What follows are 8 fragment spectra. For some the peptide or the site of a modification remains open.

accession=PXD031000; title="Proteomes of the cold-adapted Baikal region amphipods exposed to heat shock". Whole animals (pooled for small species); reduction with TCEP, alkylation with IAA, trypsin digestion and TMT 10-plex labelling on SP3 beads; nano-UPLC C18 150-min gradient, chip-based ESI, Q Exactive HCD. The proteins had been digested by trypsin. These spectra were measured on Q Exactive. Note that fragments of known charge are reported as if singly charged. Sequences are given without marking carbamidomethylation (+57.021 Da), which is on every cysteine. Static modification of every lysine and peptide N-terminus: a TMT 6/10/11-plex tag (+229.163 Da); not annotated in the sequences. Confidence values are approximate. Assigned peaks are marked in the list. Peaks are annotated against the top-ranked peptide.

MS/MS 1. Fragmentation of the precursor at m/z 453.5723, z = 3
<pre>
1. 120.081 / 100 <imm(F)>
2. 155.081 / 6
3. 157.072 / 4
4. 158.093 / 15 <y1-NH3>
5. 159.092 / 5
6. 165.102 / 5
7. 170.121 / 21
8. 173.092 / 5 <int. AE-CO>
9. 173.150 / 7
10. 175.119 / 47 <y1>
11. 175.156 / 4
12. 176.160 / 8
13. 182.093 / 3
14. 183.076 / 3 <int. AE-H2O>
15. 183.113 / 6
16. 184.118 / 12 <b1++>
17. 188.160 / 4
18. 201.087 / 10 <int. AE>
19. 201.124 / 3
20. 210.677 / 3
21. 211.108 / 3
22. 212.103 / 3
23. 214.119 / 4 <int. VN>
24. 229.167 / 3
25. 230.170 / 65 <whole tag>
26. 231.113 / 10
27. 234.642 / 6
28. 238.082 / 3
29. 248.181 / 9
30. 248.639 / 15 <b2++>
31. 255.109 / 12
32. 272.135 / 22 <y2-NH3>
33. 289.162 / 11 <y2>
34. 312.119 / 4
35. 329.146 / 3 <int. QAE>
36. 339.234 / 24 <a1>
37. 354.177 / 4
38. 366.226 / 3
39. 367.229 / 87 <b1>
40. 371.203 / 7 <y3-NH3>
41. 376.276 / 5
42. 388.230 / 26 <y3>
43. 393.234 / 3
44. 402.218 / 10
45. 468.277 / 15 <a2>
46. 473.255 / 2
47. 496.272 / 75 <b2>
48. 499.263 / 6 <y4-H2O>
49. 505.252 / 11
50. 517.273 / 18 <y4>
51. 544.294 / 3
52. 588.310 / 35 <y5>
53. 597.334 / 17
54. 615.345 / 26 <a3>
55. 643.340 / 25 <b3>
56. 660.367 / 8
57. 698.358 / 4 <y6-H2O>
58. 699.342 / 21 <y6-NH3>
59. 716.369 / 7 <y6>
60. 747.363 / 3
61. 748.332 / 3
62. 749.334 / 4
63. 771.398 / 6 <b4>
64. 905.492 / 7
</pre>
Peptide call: HEFQAEVNR
Match confidence: 0.99
Alternative assignments: none
Elemental formula: C56[13C]4H92N17[15N]O18

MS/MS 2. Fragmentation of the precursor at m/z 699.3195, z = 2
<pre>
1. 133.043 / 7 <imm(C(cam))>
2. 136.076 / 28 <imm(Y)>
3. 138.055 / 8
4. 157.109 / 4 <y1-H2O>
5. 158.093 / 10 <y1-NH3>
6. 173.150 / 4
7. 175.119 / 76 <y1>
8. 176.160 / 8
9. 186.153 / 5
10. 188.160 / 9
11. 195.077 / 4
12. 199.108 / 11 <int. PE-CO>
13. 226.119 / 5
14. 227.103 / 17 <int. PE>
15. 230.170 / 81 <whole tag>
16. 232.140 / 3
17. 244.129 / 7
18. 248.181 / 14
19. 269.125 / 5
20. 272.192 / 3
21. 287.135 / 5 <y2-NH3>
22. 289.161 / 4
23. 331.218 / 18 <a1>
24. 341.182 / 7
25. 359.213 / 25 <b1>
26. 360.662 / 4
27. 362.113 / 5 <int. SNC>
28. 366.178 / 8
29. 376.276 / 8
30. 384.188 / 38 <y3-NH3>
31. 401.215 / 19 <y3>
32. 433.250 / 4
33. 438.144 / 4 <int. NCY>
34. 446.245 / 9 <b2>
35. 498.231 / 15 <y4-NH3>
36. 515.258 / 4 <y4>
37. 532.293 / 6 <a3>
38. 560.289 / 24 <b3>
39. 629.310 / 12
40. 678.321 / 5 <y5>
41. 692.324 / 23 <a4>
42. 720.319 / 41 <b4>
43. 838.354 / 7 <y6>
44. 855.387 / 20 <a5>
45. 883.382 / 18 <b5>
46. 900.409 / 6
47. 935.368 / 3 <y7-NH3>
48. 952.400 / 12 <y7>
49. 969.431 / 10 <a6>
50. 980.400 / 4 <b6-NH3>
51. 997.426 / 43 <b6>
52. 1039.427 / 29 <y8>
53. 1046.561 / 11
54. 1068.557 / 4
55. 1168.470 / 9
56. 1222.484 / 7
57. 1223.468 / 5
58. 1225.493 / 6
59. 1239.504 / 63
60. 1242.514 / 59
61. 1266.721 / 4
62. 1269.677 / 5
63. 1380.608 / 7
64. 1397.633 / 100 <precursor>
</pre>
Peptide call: ESNCYNPER
Match confidence: 0.99
Alternative assignments: none
Elemental formula: C54[13C]4H89N16[15N]O21S

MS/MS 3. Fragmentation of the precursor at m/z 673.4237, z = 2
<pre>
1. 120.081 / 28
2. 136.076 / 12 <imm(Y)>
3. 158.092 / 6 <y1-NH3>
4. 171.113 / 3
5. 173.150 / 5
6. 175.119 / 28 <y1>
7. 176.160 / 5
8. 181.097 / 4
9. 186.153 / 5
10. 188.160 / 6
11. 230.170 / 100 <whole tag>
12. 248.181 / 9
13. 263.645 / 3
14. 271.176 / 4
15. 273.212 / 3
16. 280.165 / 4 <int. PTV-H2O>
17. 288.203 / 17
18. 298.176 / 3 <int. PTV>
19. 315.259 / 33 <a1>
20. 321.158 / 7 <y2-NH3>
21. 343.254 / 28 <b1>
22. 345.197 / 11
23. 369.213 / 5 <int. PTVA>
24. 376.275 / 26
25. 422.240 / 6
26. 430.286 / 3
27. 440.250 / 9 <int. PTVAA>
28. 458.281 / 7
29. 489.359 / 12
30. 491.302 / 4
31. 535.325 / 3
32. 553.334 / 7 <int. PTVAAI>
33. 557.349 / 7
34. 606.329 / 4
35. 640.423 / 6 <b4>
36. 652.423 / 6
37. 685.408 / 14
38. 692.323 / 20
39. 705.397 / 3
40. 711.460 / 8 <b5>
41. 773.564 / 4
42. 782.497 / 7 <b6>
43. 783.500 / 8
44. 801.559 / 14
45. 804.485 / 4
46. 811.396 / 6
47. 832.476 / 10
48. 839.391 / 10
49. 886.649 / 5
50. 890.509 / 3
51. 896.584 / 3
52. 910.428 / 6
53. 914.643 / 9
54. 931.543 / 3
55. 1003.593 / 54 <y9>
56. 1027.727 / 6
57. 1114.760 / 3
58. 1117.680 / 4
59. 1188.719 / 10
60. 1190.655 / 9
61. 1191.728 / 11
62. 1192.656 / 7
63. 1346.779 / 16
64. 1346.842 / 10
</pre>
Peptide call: LPTVAAIIYR
Match confidence: 0.98
Alternative assignments: none
Elemental formula: C61[13C]4H109N14[15N]O15

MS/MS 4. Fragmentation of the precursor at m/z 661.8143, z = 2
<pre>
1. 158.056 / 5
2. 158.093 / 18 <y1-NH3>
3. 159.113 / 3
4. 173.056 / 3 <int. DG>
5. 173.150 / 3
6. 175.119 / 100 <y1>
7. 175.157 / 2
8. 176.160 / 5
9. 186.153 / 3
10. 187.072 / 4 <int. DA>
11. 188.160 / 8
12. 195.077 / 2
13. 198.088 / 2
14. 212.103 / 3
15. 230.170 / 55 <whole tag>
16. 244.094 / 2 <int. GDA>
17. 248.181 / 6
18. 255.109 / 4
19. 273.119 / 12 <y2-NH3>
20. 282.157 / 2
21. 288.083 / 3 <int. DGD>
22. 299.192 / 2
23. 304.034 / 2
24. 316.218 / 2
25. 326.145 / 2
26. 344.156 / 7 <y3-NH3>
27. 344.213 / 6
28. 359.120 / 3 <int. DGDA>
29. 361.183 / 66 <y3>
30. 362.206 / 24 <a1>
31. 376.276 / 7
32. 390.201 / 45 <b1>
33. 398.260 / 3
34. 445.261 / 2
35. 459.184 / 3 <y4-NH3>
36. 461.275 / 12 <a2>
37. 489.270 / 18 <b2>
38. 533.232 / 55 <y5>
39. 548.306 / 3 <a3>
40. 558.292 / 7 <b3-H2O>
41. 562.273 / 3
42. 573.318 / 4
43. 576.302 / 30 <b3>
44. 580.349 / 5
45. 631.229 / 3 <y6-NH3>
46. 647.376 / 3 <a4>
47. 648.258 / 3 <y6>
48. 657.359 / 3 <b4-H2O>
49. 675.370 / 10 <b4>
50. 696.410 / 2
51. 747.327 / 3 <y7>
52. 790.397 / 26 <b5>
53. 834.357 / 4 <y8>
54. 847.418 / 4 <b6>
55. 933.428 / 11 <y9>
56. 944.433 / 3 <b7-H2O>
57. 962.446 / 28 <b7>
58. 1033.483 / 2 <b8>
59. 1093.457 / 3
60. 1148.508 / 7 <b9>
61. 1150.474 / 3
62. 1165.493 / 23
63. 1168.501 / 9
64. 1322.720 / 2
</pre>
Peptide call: CVSVDGDADR
Match confidence: 0.99
Alternative assignments: none
Elemental formula: C49[13C]4H88N15[15N]O21S

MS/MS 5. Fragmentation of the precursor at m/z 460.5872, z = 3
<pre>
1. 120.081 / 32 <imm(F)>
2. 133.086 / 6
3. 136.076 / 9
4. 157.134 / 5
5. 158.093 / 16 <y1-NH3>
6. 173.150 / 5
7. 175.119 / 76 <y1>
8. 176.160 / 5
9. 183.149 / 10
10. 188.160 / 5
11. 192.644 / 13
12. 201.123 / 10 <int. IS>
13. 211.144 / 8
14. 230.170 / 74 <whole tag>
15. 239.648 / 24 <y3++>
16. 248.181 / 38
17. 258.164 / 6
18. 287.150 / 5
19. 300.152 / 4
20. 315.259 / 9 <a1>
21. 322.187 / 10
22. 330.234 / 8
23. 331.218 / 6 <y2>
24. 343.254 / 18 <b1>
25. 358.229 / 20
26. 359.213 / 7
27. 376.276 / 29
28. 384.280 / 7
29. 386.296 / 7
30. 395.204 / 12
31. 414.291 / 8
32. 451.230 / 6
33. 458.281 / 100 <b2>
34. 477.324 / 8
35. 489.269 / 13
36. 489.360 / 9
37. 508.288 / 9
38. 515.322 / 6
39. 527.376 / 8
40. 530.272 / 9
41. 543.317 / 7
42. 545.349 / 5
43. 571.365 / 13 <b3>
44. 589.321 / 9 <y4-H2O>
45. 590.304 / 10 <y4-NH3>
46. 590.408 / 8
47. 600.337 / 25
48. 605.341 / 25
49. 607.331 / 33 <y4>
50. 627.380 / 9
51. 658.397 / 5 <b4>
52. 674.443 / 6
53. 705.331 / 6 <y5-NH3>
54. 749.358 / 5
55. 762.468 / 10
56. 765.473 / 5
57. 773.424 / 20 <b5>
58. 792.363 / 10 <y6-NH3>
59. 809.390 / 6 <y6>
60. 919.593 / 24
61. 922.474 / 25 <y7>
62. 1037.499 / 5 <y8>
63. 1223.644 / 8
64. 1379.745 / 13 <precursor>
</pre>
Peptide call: LDISDEFRR
Match confidence: 0.99
Alternative assignments: none
Elemental formula: C57[13C]4H99N16[15N]O19

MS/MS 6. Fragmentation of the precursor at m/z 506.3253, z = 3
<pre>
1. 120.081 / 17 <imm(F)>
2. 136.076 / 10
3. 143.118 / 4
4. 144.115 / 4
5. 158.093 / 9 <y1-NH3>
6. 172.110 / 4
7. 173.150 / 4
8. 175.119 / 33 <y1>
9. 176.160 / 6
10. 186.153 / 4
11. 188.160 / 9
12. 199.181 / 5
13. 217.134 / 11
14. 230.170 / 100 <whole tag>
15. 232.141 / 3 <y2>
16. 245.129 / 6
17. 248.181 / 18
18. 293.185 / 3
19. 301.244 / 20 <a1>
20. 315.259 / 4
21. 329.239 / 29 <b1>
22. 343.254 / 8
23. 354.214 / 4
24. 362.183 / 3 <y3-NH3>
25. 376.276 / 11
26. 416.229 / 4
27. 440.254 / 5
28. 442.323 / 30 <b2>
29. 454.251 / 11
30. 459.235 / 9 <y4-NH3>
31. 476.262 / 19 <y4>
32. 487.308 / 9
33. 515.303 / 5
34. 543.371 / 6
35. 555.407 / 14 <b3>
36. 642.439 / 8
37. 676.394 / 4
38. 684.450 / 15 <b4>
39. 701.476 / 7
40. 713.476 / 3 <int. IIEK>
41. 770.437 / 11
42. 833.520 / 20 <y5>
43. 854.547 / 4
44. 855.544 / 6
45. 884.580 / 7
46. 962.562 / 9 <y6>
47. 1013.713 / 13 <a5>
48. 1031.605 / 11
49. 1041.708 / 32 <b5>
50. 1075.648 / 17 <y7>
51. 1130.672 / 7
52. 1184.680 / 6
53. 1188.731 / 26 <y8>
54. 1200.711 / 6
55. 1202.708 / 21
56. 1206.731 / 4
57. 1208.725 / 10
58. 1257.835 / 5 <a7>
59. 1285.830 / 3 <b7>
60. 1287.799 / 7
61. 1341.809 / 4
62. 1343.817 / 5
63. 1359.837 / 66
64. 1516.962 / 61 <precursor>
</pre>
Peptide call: VIIEKPFGR
Match confidence: 0.99
Alternative assignments: none
Elemental formula: C66[13C]8H123N15[15N]2O16

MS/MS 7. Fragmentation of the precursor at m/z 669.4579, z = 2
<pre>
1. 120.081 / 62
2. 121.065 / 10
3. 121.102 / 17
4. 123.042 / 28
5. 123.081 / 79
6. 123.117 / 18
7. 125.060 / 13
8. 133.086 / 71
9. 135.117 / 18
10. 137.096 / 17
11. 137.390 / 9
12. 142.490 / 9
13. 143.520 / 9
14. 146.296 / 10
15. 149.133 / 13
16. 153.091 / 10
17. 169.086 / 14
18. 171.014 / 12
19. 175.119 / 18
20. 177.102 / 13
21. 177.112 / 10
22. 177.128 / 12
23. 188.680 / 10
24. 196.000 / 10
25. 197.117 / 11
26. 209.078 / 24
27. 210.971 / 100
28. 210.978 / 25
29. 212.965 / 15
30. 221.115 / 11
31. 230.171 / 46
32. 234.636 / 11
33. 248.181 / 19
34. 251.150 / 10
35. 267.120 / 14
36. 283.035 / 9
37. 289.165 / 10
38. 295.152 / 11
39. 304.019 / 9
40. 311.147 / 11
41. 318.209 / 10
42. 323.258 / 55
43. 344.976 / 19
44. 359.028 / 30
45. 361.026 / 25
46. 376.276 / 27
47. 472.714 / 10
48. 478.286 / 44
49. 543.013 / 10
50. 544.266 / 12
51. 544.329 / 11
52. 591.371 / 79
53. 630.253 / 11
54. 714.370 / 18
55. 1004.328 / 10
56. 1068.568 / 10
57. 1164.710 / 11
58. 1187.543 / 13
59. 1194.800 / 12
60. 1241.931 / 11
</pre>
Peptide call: no confident match

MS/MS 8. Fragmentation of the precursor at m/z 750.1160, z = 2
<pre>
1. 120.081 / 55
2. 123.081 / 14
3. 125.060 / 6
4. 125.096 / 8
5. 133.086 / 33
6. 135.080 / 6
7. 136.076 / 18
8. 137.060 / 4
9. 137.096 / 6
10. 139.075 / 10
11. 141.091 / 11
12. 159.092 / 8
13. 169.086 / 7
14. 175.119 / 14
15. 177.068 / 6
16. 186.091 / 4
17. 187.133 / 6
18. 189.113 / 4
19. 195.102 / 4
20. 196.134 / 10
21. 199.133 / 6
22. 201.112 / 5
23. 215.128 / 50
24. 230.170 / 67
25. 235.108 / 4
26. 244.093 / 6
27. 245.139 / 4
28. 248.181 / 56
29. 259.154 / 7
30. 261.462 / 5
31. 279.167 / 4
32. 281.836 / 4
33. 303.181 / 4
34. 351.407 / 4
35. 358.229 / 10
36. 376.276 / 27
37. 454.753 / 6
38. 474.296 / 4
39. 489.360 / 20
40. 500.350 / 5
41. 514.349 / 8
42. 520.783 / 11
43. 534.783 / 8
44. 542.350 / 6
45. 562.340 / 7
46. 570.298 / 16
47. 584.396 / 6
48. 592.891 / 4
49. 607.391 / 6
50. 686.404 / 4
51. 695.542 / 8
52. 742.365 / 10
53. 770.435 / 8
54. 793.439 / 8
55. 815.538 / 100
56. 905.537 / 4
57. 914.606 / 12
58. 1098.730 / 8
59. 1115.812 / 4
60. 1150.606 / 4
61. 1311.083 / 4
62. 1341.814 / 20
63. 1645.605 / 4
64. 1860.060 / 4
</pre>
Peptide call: unidentified